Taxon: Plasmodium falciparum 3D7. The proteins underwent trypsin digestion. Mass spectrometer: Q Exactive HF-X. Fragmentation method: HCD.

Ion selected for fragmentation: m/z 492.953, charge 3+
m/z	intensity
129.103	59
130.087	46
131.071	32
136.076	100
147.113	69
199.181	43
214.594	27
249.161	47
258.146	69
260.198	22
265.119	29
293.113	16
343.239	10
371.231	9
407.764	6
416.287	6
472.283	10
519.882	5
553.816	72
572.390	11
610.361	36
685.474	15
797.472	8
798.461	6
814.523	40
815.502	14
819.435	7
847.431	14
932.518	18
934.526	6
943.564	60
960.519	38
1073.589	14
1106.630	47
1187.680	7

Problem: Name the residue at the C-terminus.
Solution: Lysine (K).

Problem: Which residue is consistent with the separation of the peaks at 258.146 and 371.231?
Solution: The peaks are 113.085 apart, matching leucine or isoleucine (L/I) with residue mass 113.084.

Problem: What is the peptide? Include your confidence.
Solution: SGLIYEEIRGVLK (confidence 99%)

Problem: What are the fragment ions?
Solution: 136.076 [imm. Y]; 553.816 [y9++]; 147.113 [y1+]; 258.146 [b3+]; 943.564 [y8+]; 129.103 [y1-H2O+]; 1106.630 [y9+]; 130.087 [y1-NH3+]; 814.523 [y7+]; 610.361 [y10++]; 265.119 [int YE-CO]; 260.198 [y2+]; 293.113 [int YE]; 685.474 [y6+]; 572.390 [y5+]; 472.283 [y8++]; 343.239 [y6++]; 371.231 [b4+]; 416.287 [y4+]; 407.764 [y7++]

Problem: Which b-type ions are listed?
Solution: b3 and b4.

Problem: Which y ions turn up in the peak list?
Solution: y1, y2, y4, y5, y6, y7, y8, y9 and y10.

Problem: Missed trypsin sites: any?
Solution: 1, namely after R9.

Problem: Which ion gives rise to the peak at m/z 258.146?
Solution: The ion b3+ accounts for m/z 258.146: the first 3 residues (SGL), charge 1+.